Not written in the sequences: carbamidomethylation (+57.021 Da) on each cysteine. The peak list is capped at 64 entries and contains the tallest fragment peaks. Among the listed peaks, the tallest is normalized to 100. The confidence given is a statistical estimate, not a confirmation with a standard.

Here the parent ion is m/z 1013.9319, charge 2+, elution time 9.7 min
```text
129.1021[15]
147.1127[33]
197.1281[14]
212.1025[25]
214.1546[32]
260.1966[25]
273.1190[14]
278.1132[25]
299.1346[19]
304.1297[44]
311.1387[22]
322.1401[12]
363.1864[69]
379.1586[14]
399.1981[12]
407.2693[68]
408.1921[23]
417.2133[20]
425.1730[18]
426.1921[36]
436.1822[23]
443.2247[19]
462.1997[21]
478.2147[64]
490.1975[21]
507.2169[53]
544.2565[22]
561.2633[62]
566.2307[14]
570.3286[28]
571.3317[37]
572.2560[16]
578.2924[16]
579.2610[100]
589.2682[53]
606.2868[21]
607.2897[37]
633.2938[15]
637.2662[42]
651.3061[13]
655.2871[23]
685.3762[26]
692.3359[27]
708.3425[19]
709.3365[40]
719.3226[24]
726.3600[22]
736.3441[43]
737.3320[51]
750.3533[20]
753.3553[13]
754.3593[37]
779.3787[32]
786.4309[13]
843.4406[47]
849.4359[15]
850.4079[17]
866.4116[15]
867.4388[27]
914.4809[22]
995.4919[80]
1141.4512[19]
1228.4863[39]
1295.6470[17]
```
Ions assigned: 129.10 y1-H2O | 147.11 y1 | 214.15 a2 | 655.29 y11-H2O++ | 1141.45 y9 | 1228.49 y10
Ranking:
1. QIPNSCVSGCCCGWLTK (0.60)

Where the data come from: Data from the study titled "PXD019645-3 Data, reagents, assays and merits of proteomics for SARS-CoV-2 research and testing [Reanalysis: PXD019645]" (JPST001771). Experimental condition: material: cells. Proteins were cut into peptides with trypsin. Spectrometer: Orbitrap Fusion Lumos.